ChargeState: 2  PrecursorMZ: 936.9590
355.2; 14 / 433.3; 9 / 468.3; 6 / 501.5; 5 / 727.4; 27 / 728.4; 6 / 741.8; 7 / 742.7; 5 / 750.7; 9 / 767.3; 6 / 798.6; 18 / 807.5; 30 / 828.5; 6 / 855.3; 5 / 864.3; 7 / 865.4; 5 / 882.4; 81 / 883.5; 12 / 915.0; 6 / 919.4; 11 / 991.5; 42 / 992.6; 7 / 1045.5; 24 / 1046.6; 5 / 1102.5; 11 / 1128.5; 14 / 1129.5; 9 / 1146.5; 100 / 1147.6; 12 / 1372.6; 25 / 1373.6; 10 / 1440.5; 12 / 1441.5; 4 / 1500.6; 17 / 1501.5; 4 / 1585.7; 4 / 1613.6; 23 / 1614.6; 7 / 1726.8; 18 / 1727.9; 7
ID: RFEGYNDYTPEQLIK
Chance of being right: 0.99
Close rivals: none
Monoisotopic mass: 1871.9054 Da
Precursor error: -1.0 ppm
Explained intensity: 88%
Bonds covered: 9 of 14
Protein match: Proteasome subunit alpha type-1 (PAF1, P52428)
Residues: 175-189
Species: Oryza sativa
Neutral mass: 1871.903 Da
Residues the ladder does not order: R1-E3, G4-N6, P10-E11
Assigned peaks:
355.2; 14 y3-H2O / 433.3; 9 b3 / 468.3; 6 unassigned / 501.5; 5 y4 / 727.4; 27 y6 / 728.4; 6 y6 13C / 741.8; 7 b12-H2O++ / 742.7; 5 unassigned / 750.7; 9 unassigned / 767.3; 6 b6 / 798.6; 18 unassigned / 807.5; 30 b13++ / 828.5; 6 y7 / 855.3; 5 unassigned / 864.3; 7 b7-H2O / 865.4; 5 unassigned / 882.4; 81 b7 / 883.5; 12 b7 13C / 915.0; 6 unassigned / 919.4; 11 unassigned / 991.5; 42 y8 / 992.6; 7 y8 13C / 1045.5; 24 b8 / 1046.6; 5 b8 13C / 1102.5; 11 unassigned / 1128.5; 14 b9-H2O / 1129.5; 9 b9-H2O 13C / 1146.5; 100 b9 / 1147.6; 12 b9 13C / 1372.6; 25 b11 / 1373.6; 10 b11 13C / 1440.5; 12 y12 / 1441.5; 4 y12 13C / 1500.6; 17 b12 / 1501.5; 4 b12 13C / 1585.7; 4 a13 / 1613.6; 23 b13 / 1614.6; 7 b13 13C / 1726.8; 18 b14 / 1727.9; 7 b14 13C

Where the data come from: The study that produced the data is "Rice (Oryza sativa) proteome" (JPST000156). The biological source of the sample is Oryza sativa. Sample details: material: undifferentiated cultured cells; extract: tryptic digest. enzyme=trypsin. The peptides were measured on LTQ Orbitrap. Fragment m/z values are accurate only to about 0.5.